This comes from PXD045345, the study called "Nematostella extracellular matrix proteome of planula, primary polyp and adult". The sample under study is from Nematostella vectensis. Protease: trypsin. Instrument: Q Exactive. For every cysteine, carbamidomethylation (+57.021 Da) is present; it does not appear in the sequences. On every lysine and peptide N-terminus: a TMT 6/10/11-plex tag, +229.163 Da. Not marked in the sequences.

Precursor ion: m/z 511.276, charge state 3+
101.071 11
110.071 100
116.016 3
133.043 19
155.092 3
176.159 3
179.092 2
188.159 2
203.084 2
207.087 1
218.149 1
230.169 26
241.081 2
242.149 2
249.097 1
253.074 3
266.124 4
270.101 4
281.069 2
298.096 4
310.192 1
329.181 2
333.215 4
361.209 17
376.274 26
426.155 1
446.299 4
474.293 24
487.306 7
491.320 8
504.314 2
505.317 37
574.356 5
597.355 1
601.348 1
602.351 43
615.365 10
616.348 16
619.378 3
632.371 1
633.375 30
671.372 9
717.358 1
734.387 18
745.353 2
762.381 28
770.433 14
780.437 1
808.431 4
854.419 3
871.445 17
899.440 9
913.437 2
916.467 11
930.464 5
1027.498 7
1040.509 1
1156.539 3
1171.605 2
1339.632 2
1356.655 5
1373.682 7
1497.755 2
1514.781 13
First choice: MLQCHQEK (99%)
Elemental formula: C59[13C]8H112N16[15N]2O18S2; Calculated mass: 1530.8052 Da; Bond coverage: 7 of 7; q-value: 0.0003; From protein: Uncharacterized protein (NEMVEDRAFT_v1g240988, A7RVK1); Protein's organism: Nematostella vectensis; Measured neutral mass: 1530.806 Da; Order not fixed by the main ion series: none
Labelled peaks:
376.274	y1
505.317	y2
633.375	y3
770.433	y4
930.464	y5
1171.605	y7
361.209	b1
474.293	b2
602.351	b3
762.381	b4
899.440	b5
1027.498	b6
1156.539	b7
487.306	y2-H2O
615.365	y3-H2O
616.348	y3-NH3
913.437	y5-NH3
1040.509	y6-H2O
745.353	b4-NH3
333.215	a1
446.299	a2
574.356	a3
734.387	a4
871.445	a5
242.149	int LQ
266.124	int HQ
270.101	int CH-CO
298.096	int CH
426.155	int QCH
101.071	imm(Q)
110.071	imm(H)
133.043	imm(C(cam))
230.169	intact tag